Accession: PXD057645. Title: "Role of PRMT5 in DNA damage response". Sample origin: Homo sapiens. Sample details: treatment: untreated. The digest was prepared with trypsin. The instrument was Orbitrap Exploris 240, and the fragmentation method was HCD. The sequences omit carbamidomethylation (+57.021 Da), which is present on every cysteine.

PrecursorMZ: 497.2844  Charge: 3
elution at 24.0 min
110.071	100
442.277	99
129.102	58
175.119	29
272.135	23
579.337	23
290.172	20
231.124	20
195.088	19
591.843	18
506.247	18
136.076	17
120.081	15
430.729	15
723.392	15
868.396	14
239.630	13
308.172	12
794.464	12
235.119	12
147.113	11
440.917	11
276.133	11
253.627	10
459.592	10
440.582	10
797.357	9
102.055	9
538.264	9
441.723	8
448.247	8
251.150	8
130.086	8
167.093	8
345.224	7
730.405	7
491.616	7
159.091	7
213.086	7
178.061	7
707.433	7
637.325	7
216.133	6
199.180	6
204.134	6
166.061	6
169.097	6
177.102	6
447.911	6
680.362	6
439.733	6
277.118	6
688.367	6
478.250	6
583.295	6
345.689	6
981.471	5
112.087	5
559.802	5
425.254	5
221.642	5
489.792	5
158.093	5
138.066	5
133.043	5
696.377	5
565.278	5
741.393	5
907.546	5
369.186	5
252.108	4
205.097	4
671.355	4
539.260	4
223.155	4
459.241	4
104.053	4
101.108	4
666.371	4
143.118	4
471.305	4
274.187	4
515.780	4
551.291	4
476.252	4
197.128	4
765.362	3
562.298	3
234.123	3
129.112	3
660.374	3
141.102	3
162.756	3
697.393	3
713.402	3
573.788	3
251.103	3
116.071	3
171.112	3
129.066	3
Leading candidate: IGHGFALSKHPAVR, very high, 99%
PTMs: none
Precursor mass error: +0.0 ppm
Cleavages seen: 12 of 13
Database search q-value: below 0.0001
Organism: Homo sapiens
Peak labels:
ion	m/z
H immonium	110.07
y4	442.28
y1	175.12
y5	579.34
y5^2	290.17
int(GH)	195.09
y11^2	591.84
F immonium	120.08
b3	308.17
y7	794.46
int(HP)	235.12
y12^3 isotope	440.92
int(GFA)	276.13
y13^3	459.59
y12^3	440.58
int(GH-CO)	167.09
y3	345.22
p-NH3^3	491.62
y6	707.43
int(SK)	216.13
int(PA)	169.10
int(GF-CO)	177.10
y13-NH3^2	680.36
b6	583.30
R-NH3 immonium	112.09
y4-NH3	425.25
y4^2	221.64
y9^2	489.79
y1-NH3	158.09
b7	696.38
y8	907.55
int(GHG)	252.11
int(GF)	205.10
K immonium	101.11
a2	143.12
y2	274.19
b10-H2O^2	515.78
R immonium	129.11
y12^2	660.37
int(PA-CO)	141.10
b2	171.11